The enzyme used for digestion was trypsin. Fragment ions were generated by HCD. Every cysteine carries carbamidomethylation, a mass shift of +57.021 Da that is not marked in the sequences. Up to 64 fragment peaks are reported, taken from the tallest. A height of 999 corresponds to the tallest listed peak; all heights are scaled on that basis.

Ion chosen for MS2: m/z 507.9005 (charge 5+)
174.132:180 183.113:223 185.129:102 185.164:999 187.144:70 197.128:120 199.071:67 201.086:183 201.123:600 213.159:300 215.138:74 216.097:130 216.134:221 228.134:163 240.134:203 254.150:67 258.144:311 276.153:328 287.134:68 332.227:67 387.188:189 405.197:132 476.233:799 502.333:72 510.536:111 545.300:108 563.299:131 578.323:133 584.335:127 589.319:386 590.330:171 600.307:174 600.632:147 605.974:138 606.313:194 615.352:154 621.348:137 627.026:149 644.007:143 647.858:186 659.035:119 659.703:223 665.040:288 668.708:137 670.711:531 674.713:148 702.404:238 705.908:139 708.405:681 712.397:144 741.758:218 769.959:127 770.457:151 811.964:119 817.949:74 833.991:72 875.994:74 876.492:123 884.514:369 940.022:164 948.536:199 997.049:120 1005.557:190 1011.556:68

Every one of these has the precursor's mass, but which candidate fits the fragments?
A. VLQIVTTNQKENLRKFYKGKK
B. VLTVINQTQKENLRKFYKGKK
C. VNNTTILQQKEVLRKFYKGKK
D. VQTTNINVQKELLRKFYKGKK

Final answer: B, VLTVINQTQKENLRKFYKGKK. In terms of matched b and y ions, the counts are 6 for A, 11 for B, 2 for C and 3 for D.

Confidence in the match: 99%
Peaks accounted for: 185.164 [a(2)]; 213.159 [b(2)]; 332.227 [y(3)]; 670.711 [y(16)^3]; 705.908 [y(11)^2]; 708.405 [y(17)^3]; 769.959 [y(12)^2]; 770.457 [y(6)]; 833.991 [y(13)^2]; 875.994 [y(14)-17^2]; 876.492 [y(14)-17^2 iso1]; 884.514 [y(14)^2]; 940.022 [y(15)-17^2]; 948.536 [y(15)^2]; 997.049 [y(16)-17^2]; 1005.557 [y(16)^2]